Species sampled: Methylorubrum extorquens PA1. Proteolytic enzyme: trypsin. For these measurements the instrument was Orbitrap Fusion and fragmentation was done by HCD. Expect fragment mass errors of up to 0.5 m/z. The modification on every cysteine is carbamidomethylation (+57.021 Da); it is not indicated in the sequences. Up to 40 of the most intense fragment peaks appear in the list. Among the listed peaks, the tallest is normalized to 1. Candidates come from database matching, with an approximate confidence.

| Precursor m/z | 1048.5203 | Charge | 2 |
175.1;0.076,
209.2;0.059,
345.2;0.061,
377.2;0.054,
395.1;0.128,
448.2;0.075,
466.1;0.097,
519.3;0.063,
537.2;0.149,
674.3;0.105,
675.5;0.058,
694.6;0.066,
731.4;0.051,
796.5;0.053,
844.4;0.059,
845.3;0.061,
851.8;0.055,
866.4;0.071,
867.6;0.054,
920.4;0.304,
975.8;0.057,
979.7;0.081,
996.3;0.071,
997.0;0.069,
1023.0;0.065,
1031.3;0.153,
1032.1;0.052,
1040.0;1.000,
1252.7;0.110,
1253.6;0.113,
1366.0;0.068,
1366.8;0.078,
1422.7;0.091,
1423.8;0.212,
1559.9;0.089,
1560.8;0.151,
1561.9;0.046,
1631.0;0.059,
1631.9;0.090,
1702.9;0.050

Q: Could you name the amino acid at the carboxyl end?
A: Arginine, i.e. R.

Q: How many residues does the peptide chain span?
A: Residues: 19.

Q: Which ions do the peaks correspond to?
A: 175.1 (y1 +R), 345.2 (y3 +AV), 694.6 (y6 +YGE), 866.4 (y8 +AT), 979.7 (y9 +L), 1252.7 (y11 +SW), 1422.7 (y13 +GL), 1559.9 (y14 +H), 1631.0 (y15 +A), 851.8 (y16 2+ +A), 920.4 (y17 2+ +H), 395.1 (b3 +EQH), 466.1 (b4 +A), 537.2 (b5 +A), 674.3 (b6 +H), 731.4 (b7 +G), 844.4 (b8 +L), 377.2 (b3-H2O), 448.2 (b4-H2O), 519.3 (b5-H2O), 675.5 (b6 13C)

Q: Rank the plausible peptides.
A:
- EQHAAHGLSWLATYGEAVR | near certain

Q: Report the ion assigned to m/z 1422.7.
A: m/z 1422.7 is identified as y13, representing the last 13 residues (GLSWLATYGEAVR), charge 1+.

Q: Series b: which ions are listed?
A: b3, b4, b5, b6, b7 and b8.

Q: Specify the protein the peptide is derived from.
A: Isobutyryl-CoA dehydrogenase (ibd2, Q8RM51), residues 57 to 75; it is shared, with other genes numbering 2.

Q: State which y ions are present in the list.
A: y1, y3, y6, y8, y9, y11, y13, y14, y15, y16 and y17.